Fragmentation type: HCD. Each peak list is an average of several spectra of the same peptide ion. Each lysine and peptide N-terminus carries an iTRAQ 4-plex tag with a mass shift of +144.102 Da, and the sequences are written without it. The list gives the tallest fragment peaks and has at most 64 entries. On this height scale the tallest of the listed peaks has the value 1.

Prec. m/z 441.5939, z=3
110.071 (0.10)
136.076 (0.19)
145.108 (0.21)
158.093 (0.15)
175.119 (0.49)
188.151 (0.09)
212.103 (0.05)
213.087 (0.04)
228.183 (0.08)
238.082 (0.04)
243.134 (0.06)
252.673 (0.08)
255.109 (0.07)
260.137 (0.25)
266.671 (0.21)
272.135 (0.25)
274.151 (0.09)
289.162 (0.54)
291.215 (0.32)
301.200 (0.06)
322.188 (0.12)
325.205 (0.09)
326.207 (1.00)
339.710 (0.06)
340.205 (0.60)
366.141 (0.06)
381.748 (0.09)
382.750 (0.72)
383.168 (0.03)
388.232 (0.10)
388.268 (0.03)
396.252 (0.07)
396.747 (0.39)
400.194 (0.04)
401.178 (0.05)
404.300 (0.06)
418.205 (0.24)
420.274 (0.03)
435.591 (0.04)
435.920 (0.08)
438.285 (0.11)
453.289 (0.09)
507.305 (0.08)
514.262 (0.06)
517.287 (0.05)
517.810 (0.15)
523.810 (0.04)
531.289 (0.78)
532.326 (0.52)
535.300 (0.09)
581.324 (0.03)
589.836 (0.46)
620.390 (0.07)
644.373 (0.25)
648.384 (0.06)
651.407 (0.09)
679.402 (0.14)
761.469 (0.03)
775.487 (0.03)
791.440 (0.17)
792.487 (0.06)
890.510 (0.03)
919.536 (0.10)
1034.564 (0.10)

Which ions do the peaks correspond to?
{"y1": 175.119, "y2": 289.162, "y3": 418.205, "y4": 531.289, "y5": 644.373, "y6": 791.440, "b1": 260.137, "b2++": 266.671, "b3": 679.402, "b3++": 340.205, "b4": 792.487, "b4++": 396.747, "b5++": 453.289, "b6++": 517.810, "y1-NH3": 158.093, "y2-NH3": 272.135, "y3-H2O": 400.194, "y3-NH3": 401.178, "y4-NH3": 514.262, "y7-NH3++": 523.810, "b4-NH3++": 388.232, "a3": 651.407, "precursor-H2O+++": 435.591, "precursor-NH3+++": 435.920, "int. IE": 243.134, "int. KF": 420.274, "intact tag": 145.108}

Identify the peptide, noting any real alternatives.
DKFIIENR
Reliability: 99%

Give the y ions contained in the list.
y1, y2, y3, y4, y5 and y6.

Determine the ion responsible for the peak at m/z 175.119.
m/z 175.119, ion y1, the last residue (R), charge 1+.

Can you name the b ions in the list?
b1, b2, b3, b4, b5 and b6.